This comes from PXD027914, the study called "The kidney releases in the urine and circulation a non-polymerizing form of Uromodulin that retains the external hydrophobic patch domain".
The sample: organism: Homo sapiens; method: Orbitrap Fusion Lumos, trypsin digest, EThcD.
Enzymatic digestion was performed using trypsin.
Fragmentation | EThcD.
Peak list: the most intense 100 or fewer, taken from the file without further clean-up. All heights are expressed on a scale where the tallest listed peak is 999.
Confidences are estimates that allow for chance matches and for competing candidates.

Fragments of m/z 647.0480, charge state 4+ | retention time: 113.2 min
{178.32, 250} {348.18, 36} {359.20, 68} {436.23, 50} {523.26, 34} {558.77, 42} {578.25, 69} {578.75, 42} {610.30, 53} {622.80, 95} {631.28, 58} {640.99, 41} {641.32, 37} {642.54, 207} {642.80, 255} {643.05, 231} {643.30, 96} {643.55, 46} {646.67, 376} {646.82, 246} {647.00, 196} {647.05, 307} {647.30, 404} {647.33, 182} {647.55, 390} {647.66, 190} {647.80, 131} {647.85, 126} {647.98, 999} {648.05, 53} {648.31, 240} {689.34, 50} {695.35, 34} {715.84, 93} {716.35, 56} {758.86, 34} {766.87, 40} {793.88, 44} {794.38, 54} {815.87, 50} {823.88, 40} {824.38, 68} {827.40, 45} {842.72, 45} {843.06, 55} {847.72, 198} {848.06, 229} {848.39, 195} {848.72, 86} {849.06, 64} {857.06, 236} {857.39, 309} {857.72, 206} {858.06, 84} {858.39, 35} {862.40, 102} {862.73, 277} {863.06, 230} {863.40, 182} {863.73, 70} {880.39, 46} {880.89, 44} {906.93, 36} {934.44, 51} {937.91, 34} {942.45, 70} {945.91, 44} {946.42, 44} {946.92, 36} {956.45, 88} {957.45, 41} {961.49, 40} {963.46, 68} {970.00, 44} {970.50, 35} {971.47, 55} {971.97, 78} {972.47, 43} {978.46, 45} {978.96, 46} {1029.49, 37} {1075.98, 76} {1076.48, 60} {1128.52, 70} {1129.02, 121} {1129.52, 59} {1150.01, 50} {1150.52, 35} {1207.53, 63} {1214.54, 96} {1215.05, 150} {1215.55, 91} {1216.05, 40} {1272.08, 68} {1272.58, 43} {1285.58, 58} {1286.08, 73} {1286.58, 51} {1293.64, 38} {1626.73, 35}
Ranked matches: {"RDFYIDEDTWQAAVIDHYDGR": "99%"}
Mods: none
Molecular formula: C115H161N31O38
Calculated monoisotopic mass: 2584.1619 Da
Bond coverage: 11 of 20
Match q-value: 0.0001
Neutral mass: 2584.163 Da
Order not fixed by the main ion series: R1-F3, Y4-I5, D8-T9, A13-D16, H17-Y18, D19-G20
Marked peaks: b5²⁺ (348.18) | c3 (436.23) | y9²⁺ (523.26) | y10²⁺ (558.77) | b9²⁺ (578.25) | b9²⁺+i (578.75) | y11²⁺ (622.80) | precursor-H2O⁴⁺ (642.54) | precursor-NH3⁴⁺ (642.80) | precursor-NH3⁴⁺+i (643.05) | precursor-NH3⁴⁺+2i (643.30) | precursor-NH3⁴⁺+3i (643.55) | precursor⁴⁺ (647.05) | precursor⁴⁺+i (647.30) | precursor⁴⁺+2i (647.55) | precursor⁴⁺+3i (647.80) | b5 (695.35) | y12²⁺ (715.84) | y12²⁺+i (716.35) | z14²⁺ (815.87) | y14²⁺ (823.88) | y14²⁺+i (824.38) | c6 (827.40) | precursor³⁺ (862.40) | precursor³⁺+i (862.73) | precursor³⁺+2i (863.06) | precursor³⁺+3i (863.40) | z15²⁺ (880.39) | z15²⁺+i (880.89) | z16²⁺ (937.91) | y16²⁺ (945.91) | y16²⁺+i (946.42) | y16²⁺+2i (946.92) | c7 (956.45) | c7+i (957.45) | c16²⁺ (978.46) | c16²⁺+i (978.96) | z9 (1029.49) | z18²⁺ (1075.98) | z18²⁺+i (1076.48) | c18²⁺ (1128.52) | c18²⁺+i (1129.02) | c18²⁺+2i (1129.52) | c20²⁺ (1214.54) | c20²⁺+i (1215.05) | c20²⁺+2i (1215.55) | c20²⁺+3i (1216.05)